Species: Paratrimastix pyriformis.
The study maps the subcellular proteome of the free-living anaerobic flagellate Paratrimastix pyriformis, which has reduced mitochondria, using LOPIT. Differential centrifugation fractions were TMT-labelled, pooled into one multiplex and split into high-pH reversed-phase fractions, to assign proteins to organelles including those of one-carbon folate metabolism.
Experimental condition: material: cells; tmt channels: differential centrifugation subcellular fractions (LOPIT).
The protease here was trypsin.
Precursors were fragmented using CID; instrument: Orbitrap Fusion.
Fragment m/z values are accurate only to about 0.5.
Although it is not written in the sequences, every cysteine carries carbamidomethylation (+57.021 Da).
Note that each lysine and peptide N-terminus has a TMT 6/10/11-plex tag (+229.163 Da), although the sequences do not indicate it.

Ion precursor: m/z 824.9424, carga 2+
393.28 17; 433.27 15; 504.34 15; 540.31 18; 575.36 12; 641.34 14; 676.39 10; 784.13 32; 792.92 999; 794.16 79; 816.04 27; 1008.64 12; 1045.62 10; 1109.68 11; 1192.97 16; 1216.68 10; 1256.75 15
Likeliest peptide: YFTGQM[Oxidation]TAAGK
Confidence in the match: fairly high
Mods: oxidation on M6
Formula: C68[13C]8H119N15[15N]2O21S
Calculated monoisotopic mass: 1647.8696 Da
Mass error: +0.4 ppm
Explained intensity: 10%
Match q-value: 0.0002
Protein match: NAD(P) transhydrogenase, mitochondrial (PAPYR_8461, B0F474)
Precursor neutral mass: 1647.870 Da
Peaks accounted for: 433.27 = y2, 504.34 = y3, 575.36 = y4, 393.28 = b1, 540.31 = b2, 641.34 = b3, 1216.68 = b9, 816.04 = prec-H2O++